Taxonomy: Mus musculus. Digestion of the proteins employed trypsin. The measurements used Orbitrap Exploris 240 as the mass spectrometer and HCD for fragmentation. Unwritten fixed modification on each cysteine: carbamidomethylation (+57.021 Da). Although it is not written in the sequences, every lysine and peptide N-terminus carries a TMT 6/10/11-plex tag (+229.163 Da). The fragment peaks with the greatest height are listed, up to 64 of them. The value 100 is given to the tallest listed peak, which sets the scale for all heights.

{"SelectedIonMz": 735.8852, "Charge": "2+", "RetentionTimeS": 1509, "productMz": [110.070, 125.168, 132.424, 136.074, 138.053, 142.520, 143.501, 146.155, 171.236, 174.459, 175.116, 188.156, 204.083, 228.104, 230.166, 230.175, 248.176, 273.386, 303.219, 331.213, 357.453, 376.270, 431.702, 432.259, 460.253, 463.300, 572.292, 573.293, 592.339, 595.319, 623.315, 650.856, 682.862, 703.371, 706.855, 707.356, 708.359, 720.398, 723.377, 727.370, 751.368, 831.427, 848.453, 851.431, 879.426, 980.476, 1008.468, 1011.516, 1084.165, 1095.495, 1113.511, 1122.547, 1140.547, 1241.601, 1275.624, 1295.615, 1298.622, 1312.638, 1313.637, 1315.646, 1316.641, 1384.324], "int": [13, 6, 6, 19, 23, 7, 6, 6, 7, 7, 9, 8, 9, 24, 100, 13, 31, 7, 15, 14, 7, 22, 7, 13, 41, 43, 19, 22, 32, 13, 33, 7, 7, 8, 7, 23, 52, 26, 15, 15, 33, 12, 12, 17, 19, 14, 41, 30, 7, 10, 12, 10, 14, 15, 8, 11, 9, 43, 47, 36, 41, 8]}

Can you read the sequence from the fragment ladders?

For the precursor at m/z 735.8852 in charge state 2+, the neutral mass is 1469.756 Da.

y series, C-terminal residue first, counted from water plus a proton (19.018):
y1 376.270: +357.252 = K(+229.16)
y2 463.300: +87.030 = S
y3 592.339: +129.039 = E
y4 720.398: +128.059 = Q
y5 848.453: +128.055 = Q
y6 1011.516: +163.063 = Y
y7 1140.547: +129.031 = E
Subtract the last y ion from the whole peptide (MH+): 330.22 = T with the terminal +229.16

Here is the b series, read from the N-terminus and starting from a proton (1.007):
b1 331.213: +330.206 = T with the terminal +229.16
b2 460.253: +129.040 = E
b3 623.315: +163.062 = Y
b4 751.368: +128.053 = Q
b5 879.426: +128.058 = Q
b6 1008.468: +129.042 = E
b7 1095.495: +87.027 = S
Gap from the last b ion to MH+ - H2O: 357.26 = K(+229.16)

The spectrum matches TEYQQESK, whose calculated mass is 1469.777 Da.

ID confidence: 0.99
Annotation: 230.166 is intact tag; 463.300 is y2+; 460.253 is b2+; 1008.468 is b6+; 623.315 is b3+; 751.368 is b4+; 592.339 is y3+; 1011.516 is y6+; 720.398 is y4+; 376.270 is y1+; 879.426 is b5+; 136.074 is imm Y; 851.431 is a5+; 303.219 is a1+; 723.377 is a4+; 727.370 is parent-NH3++; 1140.547 is y7+; 331.213 is b1+; 980.476 is a6+; 432.259 is a2+; 595.319 is a3+; 848.453 is y5+; 831.427 is y5-NH3+; 1122.547 is y7-H2O+; 1095.495 is b7+; 703.371 is y4-NH3+